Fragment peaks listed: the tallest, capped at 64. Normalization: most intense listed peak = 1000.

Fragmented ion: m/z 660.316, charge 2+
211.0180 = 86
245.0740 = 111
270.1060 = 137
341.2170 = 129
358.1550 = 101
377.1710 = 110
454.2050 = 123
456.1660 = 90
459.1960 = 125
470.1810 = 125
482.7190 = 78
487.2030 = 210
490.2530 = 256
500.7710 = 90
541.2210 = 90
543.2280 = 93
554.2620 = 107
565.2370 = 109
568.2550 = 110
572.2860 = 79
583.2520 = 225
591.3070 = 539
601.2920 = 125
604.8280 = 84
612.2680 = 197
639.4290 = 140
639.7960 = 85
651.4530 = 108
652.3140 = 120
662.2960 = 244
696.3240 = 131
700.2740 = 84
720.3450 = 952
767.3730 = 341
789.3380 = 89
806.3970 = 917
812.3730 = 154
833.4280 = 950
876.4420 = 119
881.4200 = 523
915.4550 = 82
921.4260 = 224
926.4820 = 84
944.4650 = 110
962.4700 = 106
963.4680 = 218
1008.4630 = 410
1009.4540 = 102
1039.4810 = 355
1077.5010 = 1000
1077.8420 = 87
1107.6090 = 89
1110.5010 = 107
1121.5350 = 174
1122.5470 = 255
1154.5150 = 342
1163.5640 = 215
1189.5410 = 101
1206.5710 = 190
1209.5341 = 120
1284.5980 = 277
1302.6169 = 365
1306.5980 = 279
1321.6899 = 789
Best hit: LEDELETISDR
How sure: 99%
Elemental formula: C54H90N14O24
Calculated monoisotopic mass: 1318.6252 Da
Bond coverage: 8 of 10
Protein: TATA element modulatory factor 1 TATA binding domain-containing protein (PDIGIT_LOCUS7282, A0A9W4UH64)
Position in protein: 558-568
Organism: Periconia digitata
Measured neutral mass: 1318.617 Da
Residues the ladder does not order: S9-R11
Interpreted peaks:
377.1710,y3
490.2530,y4
591.3070,y5
720.3450,y6
833.4280,y7
962.4700,y8
1077.5010,y9
1206.5710,y10
358.1550,b3
487.2030,b4
944.4650,y8-H2O
1189.5410,y10-NH3
812.3730,b7-H2O

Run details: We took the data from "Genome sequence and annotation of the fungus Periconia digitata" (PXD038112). Sample species: Periconia digitata. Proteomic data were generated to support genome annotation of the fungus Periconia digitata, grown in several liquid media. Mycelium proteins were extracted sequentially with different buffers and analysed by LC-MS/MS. The sample: strain: Y3 (CNCM I-4278); material: mycelium. Enzyme used for proteolysis: trypsin. For these measurements the instrument was timsTOF Pro.